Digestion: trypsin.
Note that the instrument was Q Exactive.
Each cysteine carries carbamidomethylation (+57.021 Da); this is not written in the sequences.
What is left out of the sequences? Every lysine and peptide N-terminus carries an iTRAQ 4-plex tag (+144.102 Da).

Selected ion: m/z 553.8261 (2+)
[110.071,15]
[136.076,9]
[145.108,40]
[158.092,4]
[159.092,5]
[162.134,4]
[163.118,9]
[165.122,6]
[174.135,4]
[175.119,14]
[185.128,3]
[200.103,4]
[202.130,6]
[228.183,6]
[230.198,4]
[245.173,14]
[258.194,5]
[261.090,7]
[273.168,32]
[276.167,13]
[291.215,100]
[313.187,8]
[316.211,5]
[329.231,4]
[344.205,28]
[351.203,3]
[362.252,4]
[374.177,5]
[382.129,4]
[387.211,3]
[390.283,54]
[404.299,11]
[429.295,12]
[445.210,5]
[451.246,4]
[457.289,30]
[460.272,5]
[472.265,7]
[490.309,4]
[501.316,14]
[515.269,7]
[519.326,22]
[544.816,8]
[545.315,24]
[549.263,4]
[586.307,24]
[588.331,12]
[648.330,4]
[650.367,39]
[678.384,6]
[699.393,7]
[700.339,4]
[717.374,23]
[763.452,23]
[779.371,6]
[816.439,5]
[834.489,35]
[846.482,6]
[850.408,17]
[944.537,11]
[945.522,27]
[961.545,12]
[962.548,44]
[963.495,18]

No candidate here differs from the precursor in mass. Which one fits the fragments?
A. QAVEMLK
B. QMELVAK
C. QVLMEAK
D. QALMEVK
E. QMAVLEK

Selected: D, QALMEVK. Per candidate, the matched b and y ions number 7 for A, 5 for B, 5 for C, 12 for D and 4 for E.

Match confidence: 0.99
Interpreted peaks:
145.108  intact tag
185.128  int. AL
245.173  a1
261.090  int. ME
273.168  b1
291.215  y1
316.211  a2
344.205  b2
374.177  int. LME
390.283  y2
429.295  a3
445.210  int. ALME
457.289  b3
501.316  y3-H2O
519.326  y3
545.315  precursor-NH3 2+
588.331  b4
650.367  y4
700.339  b5-NH3
717.374  b5
763.452  y5
816.439  b6
834.489  y6